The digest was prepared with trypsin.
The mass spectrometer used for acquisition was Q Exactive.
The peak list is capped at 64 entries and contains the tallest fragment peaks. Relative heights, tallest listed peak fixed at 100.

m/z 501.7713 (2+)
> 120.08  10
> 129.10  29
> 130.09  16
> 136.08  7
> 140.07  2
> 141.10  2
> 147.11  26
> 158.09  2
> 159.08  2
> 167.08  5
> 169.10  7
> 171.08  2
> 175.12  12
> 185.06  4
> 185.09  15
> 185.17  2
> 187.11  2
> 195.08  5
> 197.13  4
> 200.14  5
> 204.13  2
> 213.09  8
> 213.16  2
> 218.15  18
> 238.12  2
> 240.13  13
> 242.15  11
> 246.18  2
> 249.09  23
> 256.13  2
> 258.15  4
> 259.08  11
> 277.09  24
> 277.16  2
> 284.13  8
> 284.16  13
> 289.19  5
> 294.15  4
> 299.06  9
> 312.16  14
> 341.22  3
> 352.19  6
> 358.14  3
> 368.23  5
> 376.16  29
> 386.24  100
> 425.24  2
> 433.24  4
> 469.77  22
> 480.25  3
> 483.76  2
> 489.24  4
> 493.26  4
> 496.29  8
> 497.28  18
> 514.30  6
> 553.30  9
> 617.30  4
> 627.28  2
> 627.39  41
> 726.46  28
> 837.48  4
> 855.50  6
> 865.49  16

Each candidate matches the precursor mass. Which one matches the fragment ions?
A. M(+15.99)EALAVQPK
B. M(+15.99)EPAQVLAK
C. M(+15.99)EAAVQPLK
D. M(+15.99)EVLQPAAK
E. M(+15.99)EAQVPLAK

D, that is, M(+15.99)EVLQPAAK. A count of matched b and y ions gives 4 for A, 5 for B, 4 for C, 12 for D and 5 for E.

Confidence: confident
Fragment annotation:
y1 +K	147.11
y2 +A	218.15
y3 +A	289.19
y4 +P	386.24
y5 +Q	514.30
y6 +L	627.39
y7 +V	726.46
y8 +E	855.50
b2 +M(+15.99)E	277.09
b3 +V	376.16
b4 +L	489.24
b5 +Q	617.30
y1-H2O	129.10
y1-NH3	130.09
y2-H2O	200.14
y4-H2O	368.23
y5-NH3	497.28
y8-H2O	837.48
b2-CH4SO	213.09
b2-H2O	259.08
b3-CH4SO	312.16
b3-H2O	358.14
b4-CH4SO	425.24
b5-CH4SO	553.30
a2	249.09
precursor-CH4SO²⁺	469.77
precursor-NH3²⁺	493.26
int PA-CO	141.10
int PA	169.10
int VL-CO	185.17
int VL	213.16
int PAA	240.13
int LQ	242.15
int VLQ	341.22